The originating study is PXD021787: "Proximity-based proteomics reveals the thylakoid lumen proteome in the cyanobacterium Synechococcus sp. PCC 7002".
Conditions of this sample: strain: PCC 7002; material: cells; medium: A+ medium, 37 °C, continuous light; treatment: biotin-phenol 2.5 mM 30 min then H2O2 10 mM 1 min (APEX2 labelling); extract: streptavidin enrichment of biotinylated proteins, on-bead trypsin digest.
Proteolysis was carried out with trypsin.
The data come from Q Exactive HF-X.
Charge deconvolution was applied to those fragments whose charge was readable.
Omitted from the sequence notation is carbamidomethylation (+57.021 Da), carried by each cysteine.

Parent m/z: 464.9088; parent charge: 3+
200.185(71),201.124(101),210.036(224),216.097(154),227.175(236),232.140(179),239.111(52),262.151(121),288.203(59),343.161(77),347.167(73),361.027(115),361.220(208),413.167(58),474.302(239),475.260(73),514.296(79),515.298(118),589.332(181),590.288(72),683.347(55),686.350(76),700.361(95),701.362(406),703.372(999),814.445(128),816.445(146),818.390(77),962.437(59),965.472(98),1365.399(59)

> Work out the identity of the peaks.
* 232.140 = y2 +GR
* 347.167 = y3 +N(+0.98)
* 475.260 = y4 +K
* 590.288 = y5 +D
* 703.372 = y6 +L
* 965.472 = y8 +FD
* 686.350 = y6-NH3

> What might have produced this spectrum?
VLSQFDLDKN(+0.98)GR, probability 99%

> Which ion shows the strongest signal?
Peak at m/z 703.372, assigned y6: the last 6 residues (LDKNGR), charge 1+.

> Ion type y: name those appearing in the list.
y2, y3, y4, y5, y6 and y8.